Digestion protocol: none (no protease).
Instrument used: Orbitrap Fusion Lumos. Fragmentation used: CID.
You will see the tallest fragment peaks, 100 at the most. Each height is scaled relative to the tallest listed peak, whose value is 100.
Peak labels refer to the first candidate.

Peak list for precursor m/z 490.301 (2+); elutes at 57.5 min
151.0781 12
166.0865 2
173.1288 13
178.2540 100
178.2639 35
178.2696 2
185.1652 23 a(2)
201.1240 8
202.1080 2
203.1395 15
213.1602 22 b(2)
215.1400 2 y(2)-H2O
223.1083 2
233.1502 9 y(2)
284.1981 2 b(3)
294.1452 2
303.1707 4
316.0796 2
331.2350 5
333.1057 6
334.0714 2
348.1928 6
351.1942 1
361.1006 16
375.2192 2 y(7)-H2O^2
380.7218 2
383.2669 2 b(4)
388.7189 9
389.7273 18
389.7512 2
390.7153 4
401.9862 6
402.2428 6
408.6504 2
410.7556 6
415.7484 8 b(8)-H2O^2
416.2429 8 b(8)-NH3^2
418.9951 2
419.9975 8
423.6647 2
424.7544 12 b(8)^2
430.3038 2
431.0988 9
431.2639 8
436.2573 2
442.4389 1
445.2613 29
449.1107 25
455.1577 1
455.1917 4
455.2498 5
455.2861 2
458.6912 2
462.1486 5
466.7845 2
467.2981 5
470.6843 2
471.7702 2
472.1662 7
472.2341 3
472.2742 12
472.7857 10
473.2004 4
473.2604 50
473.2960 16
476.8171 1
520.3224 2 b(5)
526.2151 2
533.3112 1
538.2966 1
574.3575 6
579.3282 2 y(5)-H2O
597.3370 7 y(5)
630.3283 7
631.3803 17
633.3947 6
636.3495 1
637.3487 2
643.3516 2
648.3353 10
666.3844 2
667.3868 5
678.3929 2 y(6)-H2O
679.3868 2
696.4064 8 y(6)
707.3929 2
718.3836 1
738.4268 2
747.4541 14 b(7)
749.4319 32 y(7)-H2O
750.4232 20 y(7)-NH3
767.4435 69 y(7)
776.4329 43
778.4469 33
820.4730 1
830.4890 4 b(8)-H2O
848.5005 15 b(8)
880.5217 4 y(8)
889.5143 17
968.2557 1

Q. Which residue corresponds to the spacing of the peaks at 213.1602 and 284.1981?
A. The residue matching the gap of 71.0379 is alanine (A), residue mass 71.0371.

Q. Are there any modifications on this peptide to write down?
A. Negative.

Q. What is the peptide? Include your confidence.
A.
- VLAVHLNTL, 99%

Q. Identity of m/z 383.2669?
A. m/z 383.2669 corresponds to b(4), i.e. the first 4 residues (VLAV), charge 1+.

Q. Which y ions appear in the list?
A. y2, y5, y6, y7 and y8.

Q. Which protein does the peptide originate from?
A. Macrophage-capping protein (CAPG, P40121), residues 79 to 87.

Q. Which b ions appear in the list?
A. b2, b3, b4, b5, b7 and b8.